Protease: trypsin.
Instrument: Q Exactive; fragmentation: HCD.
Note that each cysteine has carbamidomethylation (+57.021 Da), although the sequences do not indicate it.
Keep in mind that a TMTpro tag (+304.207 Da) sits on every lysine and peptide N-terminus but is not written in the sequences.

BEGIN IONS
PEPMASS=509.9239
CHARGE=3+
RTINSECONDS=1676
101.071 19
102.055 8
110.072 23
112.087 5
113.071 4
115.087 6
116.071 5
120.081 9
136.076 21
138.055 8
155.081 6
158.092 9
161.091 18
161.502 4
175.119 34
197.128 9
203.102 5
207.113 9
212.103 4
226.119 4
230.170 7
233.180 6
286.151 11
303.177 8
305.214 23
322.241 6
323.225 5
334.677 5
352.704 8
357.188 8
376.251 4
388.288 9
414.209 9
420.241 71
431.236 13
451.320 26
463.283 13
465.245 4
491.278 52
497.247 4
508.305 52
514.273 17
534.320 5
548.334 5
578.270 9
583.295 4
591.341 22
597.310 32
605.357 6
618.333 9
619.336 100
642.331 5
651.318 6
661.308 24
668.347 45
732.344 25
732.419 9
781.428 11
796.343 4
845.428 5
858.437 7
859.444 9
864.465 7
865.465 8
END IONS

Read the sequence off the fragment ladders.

The precursor at m/z 509.9239 with charge 3+ has a neutral mass of 1526.750 Da.

Series: y; read from: C-terminus; start: water plus a proton (19.018):
y1 175.119: +156.101 = R
y2 303.177: +128.058 = Q
y3 431.236: +128.059 = Q
y4 578.270: +147.034 = M(+15.99)
y6 796.343: +218.073 = maybe A + M(+15.99), or M + S; order not shown
Going from the last y ion to the whole peptide (MH+): 731.41 = an open gap

With a proton (1.007) as the starting point, the b ladder from the N-terminus reads:
b1 420.241: +419.234 = D with the terminal +304.21
b2 491.278: +71.037 = A
b3 619.336: +128.058 = Q
b4 732.419: +113.083 = L/I

Result: DAQL{218.073}M[+15.9949]QQR, incomplete where a mass is shown. L = Leu or Ile.

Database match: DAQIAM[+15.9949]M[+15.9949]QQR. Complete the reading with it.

AM[+15.9949] accounts for the 218.073 gap (calc. 218.073).
Total: 1526.751 Da calculated, 1526.750 Da from the precursor.

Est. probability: 0.99
Annotated peaks: {"101.071": "imm Q", "112.087": "imm R-NH3", "158.092": "y1-NH3", "175.119": "y1", "286.151": "y2-NH3", "303.177": "y2", "305.214": "cleaved tag", "414.209": "y3-NH3", "420.241": "b1", "431.236": "y3", "463.283": "a2", "491.278": "b2", "514.273": "y4-CH4SO", "578.270": "y4", "591.341": "a3", "619.336": "b3", "661.308": "y5-CH4SO", "732.344": "y6-CH4SO", "732.419": "b4", "796.343": "y6", "845.428": "y7-CH4SO"}